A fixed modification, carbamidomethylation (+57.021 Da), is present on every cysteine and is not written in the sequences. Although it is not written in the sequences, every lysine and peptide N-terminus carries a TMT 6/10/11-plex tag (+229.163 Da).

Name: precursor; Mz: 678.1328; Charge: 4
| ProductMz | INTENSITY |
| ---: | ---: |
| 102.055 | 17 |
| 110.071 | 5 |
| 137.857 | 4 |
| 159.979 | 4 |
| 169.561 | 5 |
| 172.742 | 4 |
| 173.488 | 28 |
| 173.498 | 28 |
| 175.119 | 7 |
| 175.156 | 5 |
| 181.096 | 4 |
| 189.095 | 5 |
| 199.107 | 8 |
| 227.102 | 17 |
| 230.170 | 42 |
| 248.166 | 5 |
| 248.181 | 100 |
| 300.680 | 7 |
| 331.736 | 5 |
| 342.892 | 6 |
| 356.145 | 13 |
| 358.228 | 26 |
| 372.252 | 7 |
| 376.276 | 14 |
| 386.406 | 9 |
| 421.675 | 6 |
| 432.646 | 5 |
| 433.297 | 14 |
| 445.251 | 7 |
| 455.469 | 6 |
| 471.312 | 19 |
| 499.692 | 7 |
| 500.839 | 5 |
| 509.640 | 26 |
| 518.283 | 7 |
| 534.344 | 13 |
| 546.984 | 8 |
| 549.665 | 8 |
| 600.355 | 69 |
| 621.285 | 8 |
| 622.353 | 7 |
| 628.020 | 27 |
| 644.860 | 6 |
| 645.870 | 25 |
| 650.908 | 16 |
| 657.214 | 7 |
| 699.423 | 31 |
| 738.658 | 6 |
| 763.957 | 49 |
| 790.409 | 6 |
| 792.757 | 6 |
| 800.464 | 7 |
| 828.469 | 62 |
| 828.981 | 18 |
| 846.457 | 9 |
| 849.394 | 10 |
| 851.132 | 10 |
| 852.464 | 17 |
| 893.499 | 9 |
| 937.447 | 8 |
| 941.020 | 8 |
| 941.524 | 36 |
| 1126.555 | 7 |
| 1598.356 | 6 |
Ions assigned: 175.119 [y1], 372.252 [y5(3+)], 650.908 [y7(2+)], 763.957 [y9(2+)], 509.640 [y9(3+)], 941.524 [y12(2+)], 628.020 [y12(3+)], 358.228 [b1], 471.312 [b2], 600.355 [b3], 699.423 [b4], 828.469 [b5], 356.145 [internal EPE], 102.055 [E immonium], 230.170 [tag ion]
Match: QLEVEPEEPEGEKQKPR (high)
Precursor mass error: +2.5 ppm
Intensity explained: 46%
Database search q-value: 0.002
Protein match: Lon protease homolog, mitochondrial (LONP1, A0A8D1J7Z7)
Species: Sus scrofa

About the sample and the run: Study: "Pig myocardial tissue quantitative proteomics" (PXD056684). Sample source (organism): Sus scrofa domesticus. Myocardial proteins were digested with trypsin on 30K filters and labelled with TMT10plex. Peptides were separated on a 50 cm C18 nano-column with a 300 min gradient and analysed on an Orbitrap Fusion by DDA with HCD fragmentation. Sample conditions: strain: Large White; material: myocardial tissue. The digesting enzyme was trypsin. Which instrument and fragmentation? Orbitrap Fusion and HCD.